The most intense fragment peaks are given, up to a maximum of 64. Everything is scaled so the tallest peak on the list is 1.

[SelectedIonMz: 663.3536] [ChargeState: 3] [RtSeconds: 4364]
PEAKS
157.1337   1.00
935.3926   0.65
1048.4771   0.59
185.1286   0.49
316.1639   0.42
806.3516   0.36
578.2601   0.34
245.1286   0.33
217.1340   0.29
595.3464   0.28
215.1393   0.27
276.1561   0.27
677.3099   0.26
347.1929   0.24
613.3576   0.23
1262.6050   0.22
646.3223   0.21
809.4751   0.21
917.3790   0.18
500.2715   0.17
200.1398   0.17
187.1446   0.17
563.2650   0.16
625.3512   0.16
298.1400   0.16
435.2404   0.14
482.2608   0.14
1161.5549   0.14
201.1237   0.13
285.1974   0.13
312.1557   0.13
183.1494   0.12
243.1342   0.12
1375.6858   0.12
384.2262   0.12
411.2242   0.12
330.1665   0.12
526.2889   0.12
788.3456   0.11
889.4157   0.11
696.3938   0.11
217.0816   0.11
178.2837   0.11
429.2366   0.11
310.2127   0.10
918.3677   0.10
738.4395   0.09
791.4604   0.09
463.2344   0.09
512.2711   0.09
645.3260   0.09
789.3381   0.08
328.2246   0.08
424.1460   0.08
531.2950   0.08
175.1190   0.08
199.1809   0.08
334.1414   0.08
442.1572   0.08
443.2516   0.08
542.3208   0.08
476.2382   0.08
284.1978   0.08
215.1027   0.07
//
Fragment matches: a2 at 157.1337; b2 at 185.1286; int. TI-CO at 187.1446; int. AK at 200.1398; int. VD at 215.1027; int. TI at 215.1393; int. DT at 217.0816; int. IE at 243.1342; y2 at 276.1561; b3 at 284.1978; int. TII-H2O at 310.2127; int. TII at 328.2246; y3-NH3 at 330.1665; y3 at 347.1929; int. IVDT at 429.2366; int. DTII at 443.2516; y4 at 476.2382; b5-H2O at 482.2608; b5 at 500.2715; y5 at 563.2650; b6-H2O at 595.3464; b6 at 613.3576; y6 at 677.3099; y7-H2O at 788.3456; y7-NH3 at 789.3381; y7 at 806.3516; b8-H2O at 809.4751; y8-H2O at 917.3790; y8-NH3 at 918.3677; y8 at 935.3926; y9 at 1048.4771; y10 at 1161.5549; y11 at 1262.6050; y12 at 1375.6858
Top hit: AIVDTIITIIEENSEAKE (confidence 99%)
Modifications: none
Molecular formula: C86H146N20O33
Calculated mass: 1987.0361 Da
Error: +1.4 ppm
Explained intensity: 64%
Cleavages seen: 14 of 17
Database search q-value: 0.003
Neutral mass: 1987.039 Da
Order not shown by the fragments: A1-I2, D4-T5, K17-E18

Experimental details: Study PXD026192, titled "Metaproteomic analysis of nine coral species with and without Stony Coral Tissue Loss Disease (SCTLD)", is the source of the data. Sample conditions: organism: Meandrina meandrites; material: coral nubbin (tissue with skeleton). Cleavage enzyme: trypsin. MS used: Orbitrap Fusion Lumos.